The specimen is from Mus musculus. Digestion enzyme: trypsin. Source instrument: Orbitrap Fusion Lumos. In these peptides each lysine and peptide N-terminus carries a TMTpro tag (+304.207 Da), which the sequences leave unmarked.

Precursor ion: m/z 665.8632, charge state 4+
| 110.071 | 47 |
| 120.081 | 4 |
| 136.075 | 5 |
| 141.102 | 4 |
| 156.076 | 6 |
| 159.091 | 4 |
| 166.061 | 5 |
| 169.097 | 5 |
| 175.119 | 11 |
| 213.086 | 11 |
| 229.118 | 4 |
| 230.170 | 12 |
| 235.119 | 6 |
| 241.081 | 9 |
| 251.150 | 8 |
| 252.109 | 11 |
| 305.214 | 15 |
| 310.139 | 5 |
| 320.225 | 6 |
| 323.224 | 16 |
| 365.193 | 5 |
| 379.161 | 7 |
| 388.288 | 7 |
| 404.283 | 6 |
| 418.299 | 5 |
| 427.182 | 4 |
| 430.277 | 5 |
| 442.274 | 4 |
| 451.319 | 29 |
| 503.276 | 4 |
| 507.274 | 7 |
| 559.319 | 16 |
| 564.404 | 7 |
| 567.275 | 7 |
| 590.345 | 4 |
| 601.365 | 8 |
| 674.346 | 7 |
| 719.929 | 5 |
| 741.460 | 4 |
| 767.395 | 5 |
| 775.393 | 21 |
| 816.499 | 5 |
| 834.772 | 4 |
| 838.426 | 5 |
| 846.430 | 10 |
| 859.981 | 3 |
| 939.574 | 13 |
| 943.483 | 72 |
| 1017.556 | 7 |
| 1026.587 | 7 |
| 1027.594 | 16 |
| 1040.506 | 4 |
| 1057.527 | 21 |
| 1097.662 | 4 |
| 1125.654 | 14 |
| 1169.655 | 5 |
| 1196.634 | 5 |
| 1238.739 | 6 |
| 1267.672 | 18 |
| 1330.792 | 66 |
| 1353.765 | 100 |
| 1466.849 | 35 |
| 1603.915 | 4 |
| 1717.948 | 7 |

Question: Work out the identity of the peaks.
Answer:
* 175.119 = y1
* 430.277 = y4
* 559.319 = y5
* 674.346 = y6
* 775.393 = y7
* 846.430 = y8
* 943.483 = y9
* 1057.527 = y10
* 507.274 = b2
* 939.574 = b3
* 1125.654 = b4
* 1238.739 = b5
* 1353.765 = b6
* 1466.849 = b7
* 1603.915 = b8
* 1717.948 = b9
* 1040.506 = y10-NH3
* 1097.662 = a4
* 141.102 = int(PA-CO)
* 169.097 = int(PA)
* 229.118 = int(ID)
* 251.150 = int(IH)
* 252.109 = int(HN)
* 365.193 = int(IHN)
* 110.071 = imm. H
* 159.091 = imm. W
* 305.214 = whole tag

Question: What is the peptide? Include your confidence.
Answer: SDKWIDIHNPATN[Deamidated]EVVGR
Probability: 0.99

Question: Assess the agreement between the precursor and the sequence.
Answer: The calculated m/z comes out at 665.8627, for an error of +0.8 ppm.